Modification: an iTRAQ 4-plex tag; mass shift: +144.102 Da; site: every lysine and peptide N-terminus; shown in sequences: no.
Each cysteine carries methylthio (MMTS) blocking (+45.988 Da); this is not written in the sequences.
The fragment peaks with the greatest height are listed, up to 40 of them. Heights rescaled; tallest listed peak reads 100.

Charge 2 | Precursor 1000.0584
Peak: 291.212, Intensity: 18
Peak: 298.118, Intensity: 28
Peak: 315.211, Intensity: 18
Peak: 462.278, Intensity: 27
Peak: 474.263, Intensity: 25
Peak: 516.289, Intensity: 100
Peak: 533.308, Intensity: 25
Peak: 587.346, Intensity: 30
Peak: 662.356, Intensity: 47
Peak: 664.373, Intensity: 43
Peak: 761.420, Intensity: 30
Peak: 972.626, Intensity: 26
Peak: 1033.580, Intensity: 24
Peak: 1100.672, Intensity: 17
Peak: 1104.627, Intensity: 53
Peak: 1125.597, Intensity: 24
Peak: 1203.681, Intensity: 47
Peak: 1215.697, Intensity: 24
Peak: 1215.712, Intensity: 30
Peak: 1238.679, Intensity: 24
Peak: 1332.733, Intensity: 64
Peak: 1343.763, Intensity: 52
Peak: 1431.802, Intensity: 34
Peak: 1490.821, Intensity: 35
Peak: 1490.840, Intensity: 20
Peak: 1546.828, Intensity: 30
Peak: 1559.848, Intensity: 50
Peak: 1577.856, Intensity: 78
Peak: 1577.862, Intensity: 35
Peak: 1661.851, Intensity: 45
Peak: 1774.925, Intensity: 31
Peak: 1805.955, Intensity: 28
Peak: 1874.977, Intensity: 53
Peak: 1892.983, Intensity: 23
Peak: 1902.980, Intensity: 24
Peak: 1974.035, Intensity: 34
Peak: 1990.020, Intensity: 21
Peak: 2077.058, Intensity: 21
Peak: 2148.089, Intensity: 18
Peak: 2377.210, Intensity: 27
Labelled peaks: y4 at 516.289 | y10 at 1125.597 | y11 at 1238.679 | b2 at 315.211 | b3 at 462.278 | b4 at 533.308 | b5 at 662.356 | b6 at 761.420
Peptide: GLFAEVLGVQLPDPFPR
Confidence in the match: probable, 90%
Mods: only the fixed ones
Precursor error: -1.9 ppm
Bonds covered: 7 of 16
Protein match: Aspartate--tRNA(Asp/Asn) ligase (aspS, B5EJL3)
Stretches of unproven order: G1-L2, G8-D13, P14-R17

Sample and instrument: The biological source of the sample is Acidithiobacillus ferrooxidans ATCC 53993. Cells washed, sonicated; proteins precipitated, reduced (TCEP), alkylated (MMTS), trypsin-digested, iTRAQ 4-plex labelled (114 control, 115 adapted 100 mM CdSO4, 116 75 mM CdSO4 shock), pooled; nanoLC C18 250 min gradient, TripleTOF 5600 IDA. The sample: strain: ATCC 53993; material: cells; itraq mix: control (114), adapted to 100 mM CdSO4 (115), 60 min shock in 75 mM CdSO4 (116). The protease used was trypsin. MS instrument: TripleTOF 5600.